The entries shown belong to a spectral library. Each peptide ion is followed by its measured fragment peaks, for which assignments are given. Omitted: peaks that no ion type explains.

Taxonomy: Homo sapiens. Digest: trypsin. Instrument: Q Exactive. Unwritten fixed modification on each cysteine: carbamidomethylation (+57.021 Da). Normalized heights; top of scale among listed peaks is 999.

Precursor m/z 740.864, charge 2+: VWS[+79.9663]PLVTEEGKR
549.303   999 [y_10-H3PO4++], 1028.573   918 [y_9+], 818.434   878 [y_7+], 719.371   688 [y_6+]
691.872   349 [parent-H3PO4++], 1097.594   254 [y_10-H3PO4+], 514.791   219 [y_9++], 642.335   206 [y_11-H3PO4++]
931.517   137 [y_8+], 618.319   75 [y_5+], 565.313   59 [b_5-H3PO4+], 489.286   59 [y_4+]
Estimated probability: 0.99